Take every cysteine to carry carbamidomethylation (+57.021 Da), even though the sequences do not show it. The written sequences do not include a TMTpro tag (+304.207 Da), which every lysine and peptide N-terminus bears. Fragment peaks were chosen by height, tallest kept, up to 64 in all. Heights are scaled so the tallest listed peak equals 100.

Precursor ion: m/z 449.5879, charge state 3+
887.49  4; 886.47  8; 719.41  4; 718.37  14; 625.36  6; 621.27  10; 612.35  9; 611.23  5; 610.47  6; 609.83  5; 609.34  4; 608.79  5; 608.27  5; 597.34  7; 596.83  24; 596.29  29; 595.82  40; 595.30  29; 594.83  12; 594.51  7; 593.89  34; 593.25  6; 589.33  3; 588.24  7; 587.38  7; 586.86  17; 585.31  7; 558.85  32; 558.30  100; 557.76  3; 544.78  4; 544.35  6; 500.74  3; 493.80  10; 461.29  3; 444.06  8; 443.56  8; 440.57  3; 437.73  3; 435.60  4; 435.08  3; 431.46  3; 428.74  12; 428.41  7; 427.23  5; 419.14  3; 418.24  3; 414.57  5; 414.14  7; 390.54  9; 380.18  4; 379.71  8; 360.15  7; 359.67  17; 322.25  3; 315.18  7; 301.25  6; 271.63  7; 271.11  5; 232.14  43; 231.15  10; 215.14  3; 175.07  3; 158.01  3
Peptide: RPAPPYEGR - 0.99
PTMs: only the fixed ones
Theoretical neutral mass: 1345.7427 Da
Error: -0.6 ppm
Explained intensity: 37%
Bonds covered: 6 of 8
Protein match: Aminoglycoside phosphotransferase domain-containing protein (KY5_0106, A0A291Q0V7)
Neutral mass: 1345.742 Da
Order taken from the database: P2-A3, P5-Y6
Labelled peaks:
b_7++ or b_2: 558.30
y_2: 232.14
b_8++: 586.86
y_6++: 359.67
y_6: 718.37
b_1++: 231.15
b_6++: 493.80
y_5: 621.27
b_3-NH3: 612.35
y_8: 886.47
y_6 isotope: 719.41
y_8 isotope: 887.49
b_1: 461.29
y_2-NH3: 215.14
y_1: 175.07

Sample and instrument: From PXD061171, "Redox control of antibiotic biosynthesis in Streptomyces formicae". Species: Streptomyces formicae. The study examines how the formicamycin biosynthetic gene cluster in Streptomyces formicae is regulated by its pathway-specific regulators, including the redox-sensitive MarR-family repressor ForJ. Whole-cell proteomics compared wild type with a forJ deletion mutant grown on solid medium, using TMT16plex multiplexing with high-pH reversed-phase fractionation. Proteolytic enzyme: trypsin. Instrument: Orbitrap Eclipse, CID. The fragment scans are low resolution (about ±0.5 m/z).